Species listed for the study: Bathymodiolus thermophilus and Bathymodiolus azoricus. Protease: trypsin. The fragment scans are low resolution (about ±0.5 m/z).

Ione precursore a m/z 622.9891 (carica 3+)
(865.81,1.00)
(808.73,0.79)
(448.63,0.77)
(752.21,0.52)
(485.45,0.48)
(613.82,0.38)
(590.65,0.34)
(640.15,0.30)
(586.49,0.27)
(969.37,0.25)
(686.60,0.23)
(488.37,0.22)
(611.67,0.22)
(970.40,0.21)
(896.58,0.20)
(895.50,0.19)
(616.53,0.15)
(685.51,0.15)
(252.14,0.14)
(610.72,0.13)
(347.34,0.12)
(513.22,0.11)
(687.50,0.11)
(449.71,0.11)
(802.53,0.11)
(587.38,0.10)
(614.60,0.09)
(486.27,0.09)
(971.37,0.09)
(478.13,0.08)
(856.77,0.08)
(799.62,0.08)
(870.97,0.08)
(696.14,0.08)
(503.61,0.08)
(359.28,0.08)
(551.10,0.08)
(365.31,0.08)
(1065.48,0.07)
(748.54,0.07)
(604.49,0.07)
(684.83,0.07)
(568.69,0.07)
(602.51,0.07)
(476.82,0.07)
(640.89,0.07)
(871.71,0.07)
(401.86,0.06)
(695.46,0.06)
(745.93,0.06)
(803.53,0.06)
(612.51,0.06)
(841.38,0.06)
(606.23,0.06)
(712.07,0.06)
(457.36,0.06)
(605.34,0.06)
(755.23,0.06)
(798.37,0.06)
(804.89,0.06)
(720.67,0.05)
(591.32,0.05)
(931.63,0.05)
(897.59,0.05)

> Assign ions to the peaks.
359.28 is y3, 488.37 is y4, 616.53 is y5, 802.53 is y6, 401.86 is y6++, 931.63 is y7, 695.46 is y11++, 752.21 is y12++, 808.73 is y13++, 865.81 is y14++, 252.14 is b2, 365.31 is b3, 606.23 is b5, 1065.48 is b9, 686.60 is y11-H2O++, 799.62 is y13-H2O++, 347.34 is b3-H2O, 803.53 is y6 isotope

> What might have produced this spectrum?
HNIIQNSEEWKELAR
Confidence: very high, 99%

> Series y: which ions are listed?
y3, y4, y5, y6, y7, y11, y12, y13 and y14.

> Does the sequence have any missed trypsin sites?
Count: 1. Location: after K11.